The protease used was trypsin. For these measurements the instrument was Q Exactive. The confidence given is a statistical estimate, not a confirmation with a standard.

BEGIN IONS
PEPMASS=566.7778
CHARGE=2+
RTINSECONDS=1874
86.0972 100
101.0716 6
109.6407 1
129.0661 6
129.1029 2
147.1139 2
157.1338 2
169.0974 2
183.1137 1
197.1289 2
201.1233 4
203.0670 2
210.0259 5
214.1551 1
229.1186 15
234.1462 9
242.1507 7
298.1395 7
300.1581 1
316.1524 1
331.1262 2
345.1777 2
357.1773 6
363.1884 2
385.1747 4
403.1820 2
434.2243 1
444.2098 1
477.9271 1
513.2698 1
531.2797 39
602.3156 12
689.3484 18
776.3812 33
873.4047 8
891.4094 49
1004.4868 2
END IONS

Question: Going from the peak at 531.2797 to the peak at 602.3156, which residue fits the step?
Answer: The gap comes to 71.0359. The residue that fits is alanine (A), residue mass 71.0371.

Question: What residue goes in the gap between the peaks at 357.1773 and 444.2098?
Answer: The gap amounts to 87.0325; the matching residue is serine (S) at residue mass 87.0320.

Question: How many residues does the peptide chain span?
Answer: The peptide is 12 residues long.

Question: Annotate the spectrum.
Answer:
| m/z | ion |
|---|---|
| 147.1139 | y1 |
| 234.1462 | y2 |
| 363.1884 | y3 |
| 434.2243 | y4 |
| 531.2797 | y5 |
| 602.3156 | y6 |
| 689.3484 | y7 |
| 345.1777 | y7²⁺ |
| 776.3812 | y8 |
| 891.4094 | y9 |
| 1004.4868 | y10 |
| 129.0661 | b2 |
| 242.1507 | b3 |
| 357.1773 | b4 |
| 444.2098 | b5 |
| 129.1029 | y1-H2O |
| 513.2698 | y5-H2O |
| 873.4047 | y9-H2O |
| 101.0716 | a2 |
| 214.1551 | a3 |
| 169.0974 | internal AP |
| 201.1233 | internal ID-CO |
| 203.0670 | internal DS |
| 229.1186 | internal ID |
| 298.1395 | internal PAE |
| 300.1581 | internal AID |
| 316.1524 | internal IDS |
| 385.1747 | internal PAES |
| 403.1820 | internal IDSS |
| 86.0972 | imm L/I |

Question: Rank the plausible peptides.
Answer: GAIDSSAPAESK, 99%

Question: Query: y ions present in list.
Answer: y1, y2, y3, y4, y5, y6, y7, y8, y9 and y10.

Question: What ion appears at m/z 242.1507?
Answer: m/z 242.1507 is b3: the first 3 residues (GAI), charge 1+.

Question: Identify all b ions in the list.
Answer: b2, b3, b4 and b5.